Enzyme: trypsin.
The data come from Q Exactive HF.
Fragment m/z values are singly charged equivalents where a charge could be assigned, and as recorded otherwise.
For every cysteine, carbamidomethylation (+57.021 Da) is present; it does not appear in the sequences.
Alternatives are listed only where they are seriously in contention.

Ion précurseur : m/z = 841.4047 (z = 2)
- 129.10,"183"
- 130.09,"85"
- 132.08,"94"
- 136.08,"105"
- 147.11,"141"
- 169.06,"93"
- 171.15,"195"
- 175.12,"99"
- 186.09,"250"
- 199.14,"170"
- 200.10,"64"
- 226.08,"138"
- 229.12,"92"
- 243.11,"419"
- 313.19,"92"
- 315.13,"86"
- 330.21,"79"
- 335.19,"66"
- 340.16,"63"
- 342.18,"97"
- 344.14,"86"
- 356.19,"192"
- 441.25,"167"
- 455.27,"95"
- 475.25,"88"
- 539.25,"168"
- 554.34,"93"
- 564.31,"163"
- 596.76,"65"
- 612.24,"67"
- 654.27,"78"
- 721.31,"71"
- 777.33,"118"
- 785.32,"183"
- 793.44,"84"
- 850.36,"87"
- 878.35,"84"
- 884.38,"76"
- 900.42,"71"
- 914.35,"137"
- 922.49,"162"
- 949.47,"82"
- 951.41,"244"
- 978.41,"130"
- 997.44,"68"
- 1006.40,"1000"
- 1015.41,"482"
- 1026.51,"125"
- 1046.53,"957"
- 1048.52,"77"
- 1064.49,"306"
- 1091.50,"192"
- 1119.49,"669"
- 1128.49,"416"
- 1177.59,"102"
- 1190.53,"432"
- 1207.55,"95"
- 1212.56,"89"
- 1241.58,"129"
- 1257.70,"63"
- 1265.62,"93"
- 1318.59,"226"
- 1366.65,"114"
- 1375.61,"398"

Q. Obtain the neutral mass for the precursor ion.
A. Neutral mass = 2 × (m/z − 1.00728) = 1680.795 Da.

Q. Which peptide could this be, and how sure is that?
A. VVNQLLTEMDGM[Oxidation]TSK (0.99)

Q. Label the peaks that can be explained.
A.
1015.41  y9
1128.49  y10
1064.49  y10-64
951.41  y9-64
171.15  a2
356.19  NQL internal
129.10  y1-18
785.32  y7
199.14  b2
539.25  y5
441.25  b4
147.11  y1
914.35  y8
1241.58  y11
342.18  VNQ internal
554.34  b5
313.19  b3
475.25  y5-64
850.36  y8-64
130.09  y1-17
654.27  y6
335.19  y3

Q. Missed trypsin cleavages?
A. Missed cleavages: none.